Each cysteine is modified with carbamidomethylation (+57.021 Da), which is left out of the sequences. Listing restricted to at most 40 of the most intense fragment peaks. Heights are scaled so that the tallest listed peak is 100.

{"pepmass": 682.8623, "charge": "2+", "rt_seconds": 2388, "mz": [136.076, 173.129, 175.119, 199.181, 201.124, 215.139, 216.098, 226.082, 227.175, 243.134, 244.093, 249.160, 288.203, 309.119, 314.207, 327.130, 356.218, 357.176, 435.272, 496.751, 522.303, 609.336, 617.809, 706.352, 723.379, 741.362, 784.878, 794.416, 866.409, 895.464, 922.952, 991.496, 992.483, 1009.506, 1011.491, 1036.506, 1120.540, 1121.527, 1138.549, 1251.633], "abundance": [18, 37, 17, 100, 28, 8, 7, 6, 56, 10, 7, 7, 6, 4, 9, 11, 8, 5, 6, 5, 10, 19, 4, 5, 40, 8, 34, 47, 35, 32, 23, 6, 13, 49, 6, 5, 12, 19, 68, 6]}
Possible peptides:
* LLENTANSSFLR (0.99)
PTMs: none; Theoretical neutral mass: 1363.7096 Da; Bonds covered: 11 of 11; Source protein: L-glutamate gamma-semialdehyde dehydrogenase (putA, P74275); Location: 430-441; Observed mass: 1363.710 Da; Residues whose order the peaks leave open: none
Fragment ions: 199.181 a2; 1138.549 y10; 227.175 b2; 1009.506 y9; 794.416 y7; 723.379 y6; 895.464 y8; 609.336 y5; 1121.527 y10-NH3; 175.119 y1; 992.483 y9-NH3; 1120.540 y10-H2O; 243.134 int. LE; 522.303 y4; 356.218 b3; 215.139 int. LE-CO; 244.093 int. EN; 216.098 int. NT; 991.496 y9-H2O; 288.203 y2; 226.082 int. EN-H2O; 1251.633 y11; 435.272 y3; 706.352 y6-NH3; 357.176 int. LEN; 617.809 y11-NH3++

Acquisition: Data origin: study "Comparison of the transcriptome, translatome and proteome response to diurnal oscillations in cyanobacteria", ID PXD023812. Source organism: Synechocystis sp. PCC 6803 substr. GT-I. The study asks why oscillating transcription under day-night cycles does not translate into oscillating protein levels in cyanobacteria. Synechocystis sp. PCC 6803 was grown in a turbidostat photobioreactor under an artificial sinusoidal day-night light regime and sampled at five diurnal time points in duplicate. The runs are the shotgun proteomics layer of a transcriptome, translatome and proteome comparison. Bead-beating lysis in 8 M urea/TEAB, DTT/CAA reduction-alkylation, Lys-C then trypsin digestion, C18 Sep-Pak cleanup; nanoLC on 50 cm C18 column, 90 min gradient, Q Exactive HF data-dependent Top 8 acquisition. The sample: strain: PCC 6803 substrain GT-I; material: cells; medium: BG-11; setting: turbidostat photobioreactor, artificial day-night light regime, 7% CO2. Peptides were generated by digestion with trypsin. MS/MS on Q Exactive HF, fragmentation by HCD.